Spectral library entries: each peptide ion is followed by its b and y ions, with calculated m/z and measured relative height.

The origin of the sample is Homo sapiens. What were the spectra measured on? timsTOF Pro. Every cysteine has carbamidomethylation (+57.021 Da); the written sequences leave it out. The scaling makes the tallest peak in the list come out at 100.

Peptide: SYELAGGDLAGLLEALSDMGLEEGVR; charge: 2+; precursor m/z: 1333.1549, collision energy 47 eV
<pre>
pico 589.2940 intens. 73 y5
pico 621.2878 intens. 57 b6
pico 759.3995 intens. 60 y7
pico 890.4400 intens. 100 y8
pico 906.4203 intens. 53 b9
pico 1005.4670 intens. 59 y9
pico 1092.4990 intens. 91 y10
pico 1147.5630 intens. 73 b12
</pre>

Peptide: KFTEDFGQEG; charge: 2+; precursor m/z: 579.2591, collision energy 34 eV
<pre>
pico 506.2609 intens. 56 b4
pico 621.2878 intens. 83 b5
pico 768.3563 intens. 100 b6
pico 825.3777 intens. 52 b7
pico 953.4363 intens. 96 b8
</pre>

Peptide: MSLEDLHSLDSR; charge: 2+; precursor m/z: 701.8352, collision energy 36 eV
<pre>
pico 332.1638 intens. 35 b3
pico 461.2065 intens. 29 b4
pico 576.2334 intens. 15 b5
pico 689.3174 intens. 7 b6
pico 714.3529 intens. 23 y6
pico 942.4639 intens. 100 y8
pico 1228.5514 intens. 21 b11
</pre>

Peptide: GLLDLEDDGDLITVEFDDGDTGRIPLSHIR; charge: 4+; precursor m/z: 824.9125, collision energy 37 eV
<pre>
pico 399.2238 intens. 86 b4
pico 496.3116 intens. 57 y8^2
pico 512.3079 intens. 40 b5
pico 575.3462 intens. 62 y10^2
pico 641.3505 intens. 40 b6
pico 661.3704 intens. 60 y12^2
pico 718.8839 intens. 100 y13^2
pico 722.4308 intens. 45 y6
pico 776.3973 intens. 50 y14^2
pico 849.9315 intens. 77 y15^2
pico 914.4528 intens. 42 y16^2
pico 963.9871 intens. 71 y17^2
pico 1014.5109 intens. 65 y18^2
pico 1043.4528 intens. 20 b10
pico 1071.0530 intens. 67 y19^2
pico 1127.5950 intens. 41 y20^2
pico 1156.5369 intens. 40 b11
pico 1269.6208 intens. 22 b12
pico 1370.6686 intens. 45 b13
</pre>

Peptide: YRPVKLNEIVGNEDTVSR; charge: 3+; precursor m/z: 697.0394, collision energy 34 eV
<pre>
pico 320.1717 intens. 74 b2
pico 500.7823 intens. 43 b8^2
pico 516.2929 intens. 38 b4
pico 557.3244 intens. 63 b9^2
pico 606.8586 intens. 54 b10^2
pico 644.3879 intens. 28 b5
pico 692.3908 intens. 55 b12^2
pico 706.3366 intens. 40 y6
pico 757.4719 intens. 21 b6
pico 877.4010 intens. 100 y8
pico 976.4694 intens. 36 y9
pico 1000.5574 intens. 33 b8
</pre>

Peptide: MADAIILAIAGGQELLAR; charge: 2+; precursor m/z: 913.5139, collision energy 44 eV
<pre>
pico 246.1561 intens. 76 y2
pico 318.1118 intens. 36 b3
pico 389.1489 intens. 88 b4
pico 472.3242 intens. 76 y4
pico 502.2330 intens. 75 b5
pico 601.3668 intens. 67 y5
pico 615.3171 intens. 39 b6
pico 728.4011 intens. 78 b7
pico 729.4254 intens. 51 y6
pico 786.4468 intens. 32 y7
pico 799.4382 intens. 100 b8
pico 843.4683 intens. 54 y8
pico 912.5223 intens. 45 b9
pico 914.5054 intens. 72 y9
pico 1027.5895 intens. 37 y10
pico 1040.5809 intens. 39 b11
pico 1098.6266 intens. 60 y11
pico 1211.7107 intens. 44 y12
pico 1324.7947 intens. 51 y13
</pre>

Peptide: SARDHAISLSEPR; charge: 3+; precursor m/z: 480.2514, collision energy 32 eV
<pre>
pico 272.1717 intens. 54 y2
pico 284.1353 intens. 100 b5^2
pico 401.2143 intens. 9 y3
pico 430.2045 intens. 64 b4
pico 488.2463 intens. 47 y4
pico 567.2634 intens. 80 b5
pico 584.2913 intens. 33 b11^2
pico 601.3304 intens. 53 y5
pico 638.3005 intens. 59 b6
pico 688.3624 intens. 94 y6
pico 751.3846 intens. 31 b7
pico 801.4465 intens. 53 y7
pico 838.4166 intens. 43 b8
</pre>

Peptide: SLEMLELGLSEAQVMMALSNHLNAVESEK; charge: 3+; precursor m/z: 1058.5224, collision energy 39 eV
<pre>
pico 330.1660 intens. 27 b3
pico 461.2065 intens. 46 b4
pico 492.2300 intens. 53 y4
pico 574.2905 intens. 33 b5
pico 591.2985 intens. 33 y5
pico 703.3331 intens. 53 b6
pico 776.3785 intens. 20 y7
pico 816.4172 intens. 100 b7
pico 837.4029 intens. 55 y15^2
pico 873.4387 intens. 38 b8
pico 950.9664 intens. 36 y17^2
pico 986.5227 intens. 46 b9
pico 1051.0062 intens. 44 y19^2
pico 1094.5222 intens. 40 y20^2
pico 1143.0524 intens. 42 b21^2
pico 1151.0643 intens. 38 y21^2
pico 1179.5751 intens. 26 y22^2
pico 1236.1171 intens. 31 y23^2
pico 1292.1344 intens. 32 b24^2
pico 1300.6384 intens. 33 y24^2
pico 1340.6804 intens. 23 y12
pico 1422.7007 intens. 28 y26^2
pico 1542.7581 intens. 5 y14
</pre>